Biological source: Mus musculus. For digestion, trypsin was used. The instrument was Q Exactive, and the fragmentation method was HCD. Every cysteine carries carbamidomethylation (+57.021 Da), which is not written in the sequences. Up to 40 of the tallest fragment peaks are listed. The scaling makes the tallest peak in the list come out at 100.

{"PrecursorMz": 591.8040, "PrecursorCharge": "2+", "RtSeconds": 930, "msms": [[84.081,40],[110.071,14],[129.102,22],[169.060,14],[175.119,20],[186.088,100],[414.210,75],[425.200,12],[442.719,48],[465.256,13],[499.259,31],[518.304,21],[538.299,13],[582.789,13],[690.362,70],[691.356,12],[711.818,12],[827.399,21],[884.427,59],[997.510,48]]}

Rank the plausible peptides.
GQLGHGDTK[GG]R (confident)

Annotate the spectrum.
110.071 = H immonium | 169.060 = b2-NH3+ | 175.119 = y1+ | 186.088 = b2+ | 414.210 = y6++ | 442.719 = y7++ | 499.259 = y8++ | 518.304 = y3+ | 582.789 = prec-H2O++ | 690.362 = y5+ | 827.399 = y6+ | 884.427 = y7+ | 997.510 = y8+

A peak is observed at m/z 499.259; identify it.
m/z 499.259 represents y8++, namely the last 8 residues (LGHGDTKR), charge 2+.

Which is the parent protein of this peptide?
Protein RCC2 (Rcc2, Q8BK67), residues 178 to 187.

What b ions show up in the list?
b2.